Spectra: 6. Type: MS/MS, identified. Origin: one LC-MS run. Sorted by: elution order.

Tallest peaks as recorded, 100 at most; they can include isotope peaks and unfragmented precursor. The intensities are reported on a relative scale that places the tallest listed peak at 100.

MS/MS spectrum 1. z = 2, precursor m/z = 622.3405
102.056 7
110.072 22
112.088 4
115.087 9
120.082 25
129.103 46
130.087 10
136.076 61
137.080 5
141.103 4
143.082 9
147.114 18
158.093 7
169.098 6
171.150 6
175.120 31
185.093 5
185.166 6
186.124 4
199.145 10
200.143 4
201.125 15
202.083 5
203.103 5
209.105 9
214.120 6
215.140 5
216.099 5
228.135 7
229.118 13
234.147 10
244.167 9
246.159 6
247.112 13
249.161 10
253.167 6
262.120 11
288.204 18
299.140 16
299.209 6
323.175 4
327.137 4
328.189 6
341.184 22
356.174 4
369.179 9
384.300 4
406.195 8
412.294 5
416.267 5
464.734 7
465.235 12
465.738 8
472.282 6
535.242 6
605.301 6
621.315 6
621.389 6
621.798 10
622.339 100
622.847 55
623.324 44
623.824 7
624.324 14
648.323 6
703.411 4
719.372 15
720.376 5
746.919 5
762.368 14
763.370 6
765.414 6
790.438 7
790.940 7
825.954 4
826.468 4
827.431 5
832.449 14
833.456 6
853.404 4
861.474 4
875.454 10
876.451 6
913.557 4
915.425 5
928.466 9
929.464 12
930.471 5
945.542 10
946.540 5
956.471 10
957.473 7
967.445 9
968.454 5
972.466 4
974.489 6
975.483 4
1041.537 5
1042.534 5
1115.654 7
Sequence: IRDELAEELR, probability 90%
Protein: Dihydroorotate dehydrogenase (quinone), mitochondrial (URA9, Q874I4)
Location: 420-429
Fragment ions:
ion	m/z
imm. E	102.056
imm. R-17	112.088
y_1-17	158.093
y_1	175.120
b_2-17	253.167
y_2	288.204
b_6-17^2	341.184
parent^2	622.339
b_7	827.431
b_8	956.471
b_8 isotope	957.473
y_8	974.489

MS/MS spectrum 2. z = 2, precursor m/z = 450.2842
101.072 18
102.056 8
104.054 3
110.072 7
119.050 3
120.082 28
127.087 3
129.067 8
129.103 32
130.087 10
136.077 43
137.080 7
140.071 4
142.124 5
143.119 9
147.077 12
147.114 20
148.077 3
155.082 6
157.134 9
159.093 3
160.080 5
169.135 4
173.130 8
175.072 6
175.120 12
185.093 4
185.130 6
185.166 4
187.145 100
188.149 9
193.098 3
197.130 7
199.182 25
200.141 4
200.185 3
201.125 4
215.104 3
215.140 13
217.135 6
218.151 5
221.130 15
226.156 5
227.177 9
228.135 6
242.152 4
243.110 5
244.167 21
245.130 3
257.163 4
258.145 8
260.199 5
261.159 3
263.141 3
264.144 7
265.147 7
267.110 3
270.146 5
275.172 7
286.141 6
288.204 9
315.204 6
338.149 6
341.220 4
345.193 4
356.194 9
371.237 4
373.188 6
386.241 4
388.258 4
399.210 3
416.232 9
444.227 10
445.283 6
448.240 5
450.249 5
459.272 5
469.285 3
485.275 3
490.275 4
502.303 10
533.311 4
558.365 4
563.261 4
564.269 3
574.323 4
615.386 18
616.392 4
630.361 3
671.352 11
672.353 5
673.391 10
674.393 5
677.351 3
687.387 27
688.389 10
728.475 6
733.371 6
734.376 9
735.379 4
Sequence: LLVDAIQK, probability 90%
Protein: mitochondrial processing peptidase (MAS1, A0A1D8PCY8)
Location: 356-363
Fragment ions:
ion	m/z
imm. Q	101.072
y_1-18	129.103
y_1-17	130.087
y_1	147.114
a_2	199.182
a_2 isotope	200.185
b_2	227.177
y_2-18	257.163
y_2-17	258.145
y_2	275.172
y_3	388.258
y_5	574.323
y_6	673.391
y_6 isotope	674.393
Further peaks fit a co-eluting peptide: TIGPFAAPK/2 at m/z 451.26, with b_2 215.140, y_2 244.167, y_3 315.204, y_4 386.241, y_5 533.311, y_6 630.361, y_7 687.387

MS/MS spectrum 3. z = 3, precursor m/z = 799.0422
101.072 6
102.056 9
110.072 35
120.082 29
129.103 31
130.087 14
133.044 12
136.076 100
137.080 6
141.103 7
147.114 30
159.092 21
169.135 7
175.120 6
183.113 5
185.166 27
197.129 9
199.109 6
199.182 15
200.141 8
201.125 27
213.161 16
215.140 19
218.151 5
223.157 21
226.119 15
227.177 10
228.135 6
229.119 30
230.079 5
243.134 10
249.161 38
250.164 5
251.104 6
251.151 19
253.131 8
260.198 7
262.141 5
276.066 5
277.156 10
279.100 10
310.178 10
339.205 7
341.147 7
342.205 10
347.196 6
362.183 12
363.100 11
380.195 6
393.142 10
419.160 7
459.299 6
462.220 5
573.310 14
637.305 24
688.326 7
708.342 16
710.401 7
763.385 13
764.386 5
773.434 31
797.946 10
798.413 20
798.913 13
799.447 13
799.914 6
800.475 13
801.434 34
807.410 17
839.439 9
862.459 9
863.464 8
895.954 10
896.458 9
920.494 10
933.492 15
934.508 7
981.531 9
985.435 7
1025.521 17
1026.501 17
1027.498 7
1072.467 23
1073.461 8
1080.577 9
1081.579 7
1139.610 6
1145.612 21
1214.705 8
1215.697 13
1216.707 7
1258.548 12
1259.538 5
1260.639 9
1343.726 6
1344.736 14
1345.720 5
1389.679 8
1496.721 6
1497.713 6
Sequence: IYSDC(+57.02)FIDNEIWENHAQLK, probability 99%
Protein: Uncharacterized protein (CAALFM_C405310WA, A0A1D8PMA4)
Location: 452-470
Fragment ions:
ion	m/z
imm. Q	101.072
imm. E	102.056
imm. H	110.072
imm. F	120.082
y_1-18	129.103
y_1-17	130.087
imm. C(cam)	133.044
imm. Y	136.076
imm. Y isotope	137.080
y_1	147.114
imm. W	159.092
a_2	249.161
a_2 isotope	250.164
y_2	260.198
b_2	277.156
int. SDC(+57.02)	363.100
y_4	459.299
y_6	710.401
y_7	839.439
y_8	1025.521
y_12	1496.721
y_12 isotope	1497.713

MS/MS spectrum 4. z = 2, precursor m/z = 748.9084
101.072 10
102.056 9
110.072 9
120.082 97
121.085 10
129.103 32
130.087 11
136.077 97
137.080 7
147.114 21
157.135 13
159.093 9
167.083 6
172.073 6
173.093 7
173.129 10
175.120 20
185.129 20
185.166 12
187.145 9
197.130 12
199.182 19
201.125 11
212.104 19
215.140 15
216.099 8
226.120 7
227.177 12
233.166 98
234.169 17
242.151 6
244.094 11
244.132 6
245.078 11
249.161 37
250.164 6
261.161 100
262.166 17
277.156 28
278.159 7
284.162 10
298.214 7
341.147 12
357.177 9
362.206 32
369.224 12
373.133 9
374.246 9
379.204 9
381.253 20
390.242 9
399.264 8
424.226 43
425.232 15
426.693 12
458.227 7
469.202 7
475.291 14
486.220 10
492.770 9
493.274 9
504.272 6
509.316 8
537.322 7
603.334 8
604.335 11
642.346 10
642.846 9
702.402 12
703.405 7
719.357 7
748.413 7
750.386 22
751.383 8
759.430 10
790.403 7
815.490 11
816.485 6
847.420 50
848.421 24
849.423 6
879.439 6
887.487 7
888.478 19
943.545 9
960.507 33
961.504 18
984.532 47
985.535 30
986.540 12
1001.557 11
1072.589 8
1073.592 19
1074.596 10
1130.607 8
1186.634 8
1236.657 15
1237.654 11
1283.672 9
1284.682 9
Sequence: FIYLLGADEITNK, probability 99%
Protein: NADH-ubiquinone oxidoreductase 78 kDa subunit, mitochondrial (CAALFM_CR10140WA, A0A1D8PU51)
Location: 535-547
Fragment ions:
ion	m/z
imm. E	102.056
imm. F	120.082
imm. F isotope	121.085
y_1-18	129.103
y_1-17	130.087
imm. Y	136.077
imm. Y isotope	137.080
y_1	147.114
int. IT-28	187.145
int. IT-18	197.130
int. LL-28	199.182
int. IT	215.140
int. TN	216.099
int. LL	227.177
a_2	233.166
a_2 isotope	234.169
int. LGA	242.151
int. GAD	244.094
y_2-17	244.132
int. DE	245.078
int. IY-28	249.161
int. IY-28 isotope	250.164
b_2	261.161
b_2 isotope	262.166
int. IY	277.156
int. IY isotope	278.159
int. LGAD	357.177
y_3	362.206
int. IYL	390.242
b_3	424.226
b_3 isotope	425.232
int. EITN	458.227
y_4	475.291
y_5	604.335
y_6	719.357
y_7	790.403
y_8	847.420
y_8 isotope	848.421
y_8 2nd isotope	849.423
y_9	960.507
y_9 isotope	961.504
y_10	1073.592
y_10 isotope	1074.596
b_11	1236.657
b_11 isotope	1237.654
Further peaks fit a co-eluting peptide: LVPNEQIVELWR/2 at m/z 748.42, with y_1 175.120, y_5 702.402, y_7 943.545, y_8 1072.589, y_9 1186.634

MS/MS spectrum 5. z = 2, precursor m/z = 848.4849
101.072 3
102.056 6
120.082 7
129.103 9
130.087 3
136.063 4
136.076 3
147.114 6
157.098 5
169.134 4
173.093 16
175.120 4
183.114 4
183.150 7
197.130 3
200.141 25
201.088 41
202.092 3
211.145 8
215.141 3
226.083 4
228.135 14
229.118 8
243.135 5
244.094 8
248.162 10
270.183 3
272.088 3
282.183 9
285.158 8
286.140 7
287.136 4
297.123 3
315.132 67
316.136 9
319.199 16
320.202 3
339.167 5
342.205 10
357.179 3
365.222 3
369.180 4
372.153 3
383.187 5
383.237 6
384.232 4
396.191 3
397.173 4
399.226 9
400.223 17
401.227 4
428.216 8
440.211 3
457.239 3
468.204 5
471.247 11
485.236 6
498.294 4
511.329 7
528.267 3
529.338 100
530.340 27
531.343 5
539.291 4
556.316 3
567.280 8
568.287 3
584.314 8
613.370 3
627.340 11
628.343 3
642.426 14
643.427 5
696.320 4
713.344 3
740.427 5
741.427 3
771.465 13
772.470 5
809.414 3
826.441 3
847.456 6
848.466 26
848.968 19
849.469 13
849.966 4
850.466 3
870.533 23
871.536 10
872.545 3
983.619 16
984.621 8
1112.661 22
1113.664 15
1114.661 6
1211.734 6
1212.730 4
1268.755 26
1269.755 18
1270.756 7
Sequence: AENIGVEIVEIPLATK, probability 99%
Protein: Glycine cleavage system P protein (GCV2, A0A1D8PE97)
Location: 219-234
Fragment ions:
ion	m/z
imm. E	102.056
y_1-18	129.103
y_1-17	130.087
y_1	147.114
int. GV	157.098
a_2	173.093
int. IP-28	183.150
int. NI-28	200.141
b_2	201.088
b_2 isotope	202.092
int. IP	211.145
int. EI-28	215.141
int. EN-18	226.083
int. NI	228.135
int. VE	229.118
int. EI	243.135
int. EN	244.094
y_2	248.162
int. IGV	270.183
int. PLA	282.183
int. NIG	285.158
int. GVE	286.140
a_3	287.136
b_3-18	297.123
b_3	315.132
b_3 isotope	316.136
y_3	319.199
y_3 isotope	320.202
int. ENI-18	339.167
int. VEI	342.205
int. ENI	357.179
int. IGVE	399.226
a_4	400.223
a_4 isotope	401.227
b_4	428.216
a_5	457.239
int. EIVE	471.247
b_5	485.236
y_5-18	511.329
y_5	529.338
y_5 isotope	530.340
y_5 2nd isotope	531.343
b_6-17	567.280
b_6-17 isotope	568.287
y_6	642.426
y_6 isotope	643.427
b_7-17	696.320
b_7	713.344
y_7	771.465
y_7 isotope	772.470
b_8-17	809.414
b_8	826.441
y_8	870.533
y_8 isotope	871.536
y_8 2nd isotope	872.545
y_9	983.619
y_9 isotope	984.621
y_10	1112.661
y_10 isotope	1113.664
y_10 2nd isotope	1114.661
y_11	1211.734
y_11 isotope	1212.730
y_12	1268.755
y_12 isotope	1269.755
y_12 2nd isotope	1270.756

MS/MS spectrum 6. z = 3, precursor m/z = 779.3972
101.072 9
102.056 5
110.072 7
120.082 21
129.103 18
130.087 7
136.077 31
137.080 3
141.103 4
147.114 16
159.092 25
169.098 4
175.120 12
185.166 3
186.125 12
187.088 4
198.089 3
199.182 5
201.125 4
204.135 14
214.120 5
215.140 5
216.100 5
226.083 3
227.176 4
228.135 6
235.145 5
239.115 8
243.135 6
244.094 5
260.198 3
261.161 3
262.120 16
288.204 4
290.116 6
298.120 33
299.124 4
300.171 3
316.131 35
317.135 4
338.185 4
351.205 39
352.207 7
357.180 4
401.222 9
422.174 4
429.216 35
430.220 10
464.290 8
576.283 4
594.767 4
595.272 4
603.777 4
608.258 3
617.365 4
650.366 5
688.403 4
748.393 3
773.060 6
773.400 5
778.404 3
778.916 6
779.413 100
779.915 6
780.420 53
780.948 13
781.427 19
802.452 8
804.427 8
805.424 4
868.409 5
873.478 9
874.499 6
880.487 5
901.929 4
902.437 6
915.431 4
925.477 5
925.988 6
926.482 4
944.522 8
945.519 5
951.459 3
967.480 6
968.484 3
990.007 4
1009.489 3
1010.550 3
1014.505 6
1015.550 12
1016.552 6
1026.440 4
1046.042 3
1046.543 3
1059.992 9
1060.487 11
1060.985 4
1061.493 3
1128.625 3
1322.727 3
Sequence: LGDDKAPMSVIELVDSNYEIK, probability 90%
Protein: Mitochondrial 54S ribosomal protein YmL8 (MRPL8, Q59RQ4)
Location: 117-137
Fragment ions:
ion	m/z
imm. E	102.056
y_1-18	129.103
y_1-17	130.087
imm. Y	136.077
imm. Y isotope	137.080
y_1	147.114
y_2	260.198
y_7	868.409
b_9	915.431
y_8	967.480
y_8 isotope	968.484
b_10	1014.505

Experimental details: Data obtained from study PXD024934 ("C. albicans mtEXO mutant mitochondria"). The specimen is from Candida albicans. Proteolysis was carried out with trypsin. Acquisition: HCD on LTQ Orbitrap Elite.